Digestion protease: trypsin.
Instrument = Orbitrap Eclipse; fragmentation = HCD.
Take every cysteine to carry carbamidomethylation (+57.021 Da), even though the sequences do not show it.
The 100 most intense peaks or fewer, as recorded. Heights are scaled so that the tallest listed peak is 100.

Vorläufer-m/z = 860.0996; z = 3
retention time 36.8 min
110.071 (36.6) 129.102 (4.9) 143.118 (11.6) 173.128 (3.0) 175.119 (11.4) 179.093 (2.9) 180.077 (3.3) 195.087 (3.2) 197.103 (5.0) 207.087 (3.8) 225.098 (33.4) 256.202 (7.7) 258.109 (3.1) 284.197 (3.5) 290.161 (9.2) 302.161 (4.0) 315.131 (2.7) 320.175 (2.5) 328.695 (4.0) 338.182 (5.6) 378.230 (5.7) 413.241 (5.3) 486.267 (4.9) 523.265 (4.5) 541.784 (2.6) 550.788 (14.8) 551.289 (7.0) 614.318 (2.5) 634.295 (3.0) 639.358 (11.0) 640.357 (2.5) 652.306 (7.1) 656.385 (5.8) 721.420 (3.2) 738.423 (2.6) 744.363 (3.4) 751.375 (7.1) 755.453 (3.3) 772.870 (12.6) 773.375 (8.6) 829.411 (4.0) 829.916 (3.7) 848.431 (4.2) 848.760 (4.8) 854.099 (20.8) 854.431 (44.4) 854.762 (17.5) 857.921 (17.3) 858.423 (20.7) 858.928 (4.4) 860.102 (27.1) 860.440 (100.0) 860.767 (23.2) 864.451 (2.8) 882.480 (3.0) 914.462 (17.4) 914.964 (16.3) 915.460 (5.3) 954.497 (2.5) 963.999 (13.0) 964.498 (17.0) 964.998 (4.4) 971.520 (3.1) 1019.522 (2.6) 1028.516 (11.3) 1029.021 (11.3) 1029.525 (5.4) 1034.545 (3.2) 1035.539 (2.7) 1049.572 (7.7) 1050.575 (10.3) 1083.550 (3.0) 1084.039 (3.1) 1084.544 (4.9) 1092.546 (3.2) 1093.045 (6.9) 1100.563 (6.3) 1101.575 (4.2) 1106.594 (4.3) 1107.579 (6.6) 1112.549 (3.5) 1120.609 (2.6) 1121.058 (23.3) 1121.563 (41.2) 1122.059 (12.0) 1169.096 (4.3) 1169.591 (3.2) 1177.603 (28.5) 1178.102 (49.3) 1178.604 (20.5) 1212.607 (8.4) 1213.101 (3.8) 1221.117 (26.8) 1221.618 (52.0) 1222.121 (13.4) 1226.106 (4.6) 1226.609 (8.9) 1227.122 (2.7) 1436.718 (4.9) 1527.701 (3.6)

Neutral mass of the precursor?
That works out to 2577.277 Da: (m/z − 1.00728) × 3.

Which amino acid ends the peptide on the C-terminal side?
R, that is, arginine.

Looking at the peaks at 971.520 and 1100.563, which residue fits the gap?
Difference 129.043, in line with glutamate (E) (residue mass 129.043).

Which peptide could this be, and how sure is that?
{"HSLGQEVIGIGGSQDESEVPVRER": 0.99}

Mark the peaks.
immonium H: 110.071
y1: 175.119
a2: 197.103
b2-H2O: 207.087
b2: 225.098
int(QE): 258.109
int(IGI): 284.197
int(GQE): 315.131
b3-H2O: 320.175
y5++: 328.695
b3: 338.182
y6++: 378.230
y8++: 486.267
b5: 523.265
y9-H2O++: 541.784
y9++: 550.788
y9++ 13C: 551.289
b6-H2O: 634.295
y5-NH3: 639.358
y5-NH3 13C: 640.357
b6: 652.306
y5: 656.385
y6-NH3: 738.423
y13++: 744.363
b7: 751.375
y6: 755.453
y14++: 772.870
y14++ 13C: 773.375
y15++: 829.411
y15++ 13C: 829.916
parent-H2O+++: 854.099
parent-NH3+++: 854.431
parent-NH3+++ 13C: 854.762
y16++: 857.921
y16++ 13C: 858.423
y16++ 13C2: 858.928
parent+++: 860.102
b8: 864.451
y17++: 914.462
y17++ 13C: 914.964
y17++ 13C2: 915.460
y8-NH3: 954.497
y18++: 963.999
y18++ 13C: 964.498
y18++ 13C2: 964.998
y8: 971.520
y19-H2O++: 1019.522
y19++: 1028.516
y19++ 13C: 1029.021
y19++ 13C2: 1029.525
y9-NH3: 1083.550
y20++: 1092.546
y20++ 13C: 1093.045
y9: 1100.563
y9 13C: 1101.575
y21-NH3++: 1112.549
y21++: 1121.058
y21++ 13C: 1121.563
y21++ 13C2: 1122.059
y22-NH3++: 1169.096
y22-NH3++ 13C: 1169.591
y22++: 1177.603
y22++ 13C: 1178.102
y22++ 13C2: 1178.604
y23-NH3++: 1212.607
y23-NH3++ 13C: 1213.101
y23++: 1221.117
y23++ 13C: 1221.618
y23++ 13C2: 1222.121
y14-NH3: 1527.701

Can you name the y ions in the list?
y1, y5, y6, y8, y9, y13, y14, y15, y16, y17, y18, y19, y20, y21, y22 and y23.

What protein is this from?
182 kDa tankyrase-1-binding protein (Tnks1bp1, P58871), residues 795 to 818.

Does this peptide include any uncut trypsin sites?
missed=1; after R22.

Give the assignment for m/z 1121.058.
The identity of the m/z 1121.058 peak is y21++: the last 21 residues (GQEVIGIGGSQDESEVPVRER), charge 2+.